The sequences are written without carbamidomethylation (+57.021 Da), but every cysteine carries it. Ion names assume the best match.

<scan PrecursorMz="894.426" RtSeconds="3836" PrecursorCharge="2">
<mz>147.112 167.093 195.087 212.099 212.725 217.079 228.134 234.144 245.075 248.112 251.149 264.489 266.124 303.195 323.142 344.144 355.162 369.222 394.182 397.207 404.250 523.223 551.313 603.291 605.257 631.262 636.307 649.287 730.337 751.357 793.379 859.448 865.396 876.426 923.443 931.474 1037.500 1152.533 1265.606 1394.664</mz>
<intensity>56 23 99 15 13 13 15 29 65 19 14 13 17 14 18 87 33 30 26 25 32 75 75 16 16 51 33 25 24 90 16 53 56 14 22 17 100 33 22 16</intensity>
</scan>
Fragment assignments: 147.112 [y1 +K] | 234.144 [y2 +S] | 397.207 [y3 +Y] | 751.357 [y6 +PEQ] | 865.396 [y7 +N] | 1152.533 [y10 +STV] | 1265.606 [y11 +I] | 1394.664 [y12 +E] | 195.087 [b2 +HG] | 266.124 [b3 +A] | 323.142 [b4 +G] | 394.182 [b5 +A] | 523.223 [b6 +E] | 636.307 [b7 +I] | 923.443 [b10 +STV] | 1037.500 [b11 +N] | 248.112 [b3-H2O] | 167.093 [a2] | 355.162 [internal PEQ] | 605.257 [internal PEQYS]
Putative peptide: HGAGAEISTVNPEQYSK
Estimated confidence: almost certain, 99%
Lower-ranked matches: none in contention
Calculated monoisotopic mass: 1786.8486 Da; Intensity explained: 57%; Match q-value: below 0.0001; Order not fixed by the main ion series: H1-G2, S8-V10, P12-Q14

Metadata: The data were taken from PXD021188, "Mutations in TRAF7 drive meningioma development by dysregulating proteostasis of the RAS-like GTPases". The sample was obtained from Homo sapiens. Tryptic digests of meningeal cells; about 3 µg peptides on an Ultimate 3000 RSLCnano with in-house C18 column and 140 min gradient, coupled to a Q Exactive HF; data-dependent top-16 acquisition, positive mode, HCD. Conditions of this sample: material: primary meningeal cells; extract: tryptic digest, total proteome. The proteins underwent trypsin digestion. Which instrument? Q Exactive HF.